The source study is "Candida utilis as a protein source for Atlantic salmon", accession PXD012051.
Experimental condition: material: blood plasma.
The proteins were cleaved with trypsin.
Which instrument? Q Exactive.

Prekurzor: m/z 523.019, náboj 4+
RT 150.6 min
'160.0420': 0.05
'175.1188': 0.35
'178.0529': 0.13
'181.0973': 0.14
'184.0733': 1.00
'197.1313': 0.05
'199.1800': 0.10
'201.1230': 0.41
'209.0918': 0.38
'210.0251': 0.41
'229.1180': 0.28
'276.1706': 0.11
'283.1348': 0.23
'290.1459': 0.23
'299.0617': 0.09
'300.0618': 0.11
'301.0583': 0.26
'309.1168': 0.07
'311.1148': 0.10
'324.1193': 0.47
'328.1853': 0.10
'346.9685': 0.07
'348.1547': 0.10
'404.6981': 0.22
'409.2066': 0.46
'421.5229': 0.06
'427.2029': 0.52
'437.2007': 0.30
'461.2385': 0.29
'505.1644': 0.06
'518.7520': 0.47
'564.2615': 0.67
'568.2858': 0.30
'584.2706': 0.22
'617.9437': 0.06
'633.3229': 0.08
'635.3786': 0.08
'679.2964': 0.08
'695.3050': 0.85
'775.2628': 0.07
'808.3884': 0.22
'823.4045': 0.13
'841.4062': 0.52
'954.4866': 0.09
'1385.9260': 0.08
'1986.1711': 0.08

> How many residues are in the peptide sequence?
The peptide is 17 residues long.

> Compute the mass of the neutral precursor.
2088.047 Da, calculated as (m/z − 1.00728) × 4.

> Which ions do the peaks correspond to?
175.1188 -> y_1, 181.0973 -> a_2, 201.1230 -> int. DL-CO, 209.0918 -> b_2, 229.1180 -> int. DL, 276.1706 -> int. FK, 290.1459 -> y_2, 324.1193 -> b_3, 328.1853 -> int. LVD, 348.1547 -> y_5++, 404.6981 -> y_6++, 409.2066 -> a_4, 427.2029 -> y_3, 437.2007 -> b_4, 461.2385 -> y_7++, 518.7520 -> y_8++, 564.2615 -> y_4, 568.2858 -> y_9++, 584.2706 -> b_5, 695.3050 -> y_5, 808.3884 -> y_6, 823.4045 -> b_7-H2O, 841.4062 -> b_7, 954.4866 -> b_8

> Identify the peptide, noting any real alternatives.
#1 (pyro)-QPDLFKELVDLLMHHDR [high]

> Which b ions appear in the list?
b2, b3, b4, b5, b7 and b8.

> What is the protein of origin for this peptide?
Alpha-1,4 glucan phosphorylase (pygma, A0A1S3L2W8), residues 756 to 772.